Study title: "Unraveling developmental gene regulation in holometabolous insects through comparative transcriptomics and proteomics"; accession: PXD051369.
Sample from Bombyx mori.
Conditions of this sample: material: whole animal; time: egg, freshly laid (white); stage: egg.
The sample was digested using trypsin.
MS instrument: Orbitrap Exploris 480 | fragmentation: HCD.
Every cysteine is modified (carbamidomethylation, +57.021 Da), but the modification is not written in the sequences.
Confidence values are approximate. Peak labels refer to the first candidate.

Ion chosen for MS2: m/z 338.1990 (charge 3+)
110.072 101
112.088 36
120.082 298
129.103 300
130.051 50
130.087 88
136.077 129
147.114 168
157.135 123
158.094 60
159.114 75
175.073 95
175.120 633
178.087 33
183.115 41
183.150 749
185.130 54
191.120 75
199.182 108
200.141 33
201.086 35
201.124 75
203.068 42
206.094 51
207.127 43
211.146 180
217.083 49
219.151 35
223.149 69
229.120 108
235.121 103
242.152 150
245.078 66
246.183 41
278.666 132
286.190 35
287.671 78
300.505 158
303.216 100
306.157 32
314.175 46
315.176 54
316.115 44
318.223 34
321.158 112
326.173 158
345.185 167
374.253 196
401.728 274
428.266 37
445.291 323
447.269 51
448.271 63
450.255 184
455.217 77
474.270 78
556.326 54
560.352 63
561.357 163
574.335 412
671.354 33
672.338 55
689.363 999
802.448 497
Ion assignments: [(112.09, "immonium R-NH3"), (158.09, "y1-NH3"), (175.12, "y1"), (183.15, "a2"), (200.14, "internal-AK"), (201.12, "internal-LD-CO"), (211.15, "b2"), (217.08, "internal-DE-CO"), (223.15, "y4(2+)"), (229.12, "internal-LD"), (245.08, "internal-DE"), (278.67, "y5-H2O(2+)"), (286.19, "y2-NH3"), (287.67, "y5(2+)"), (300.51, "y8(3+)"), (303.22, "y2"), (316.12, "internal-DEA"), (326.17, "internal-PLD"), (345.19, "y6(2+)"), (374.25, "y3"), (401.73, "y7(2+)"), (428.27, "y4-NH3"), (445.29, "y4"), (450.26, "y8(2+)"), (455.22, "internal-PLDE"), (556.33, "y5-H2O"), (574.34, "y5"), (671.35, "y6-H2O"), (672.34, "y6-NH3"), (689.36, "y6"), (802.45, "y7")]
Suggested sequence: LPLDEAAKR
Match probability: 99%
Modifications: none | Monoisotopic mass: 1011.5713 Da | Share of listed intensity explained: 67% | Cleavages seen: 8 of 8 | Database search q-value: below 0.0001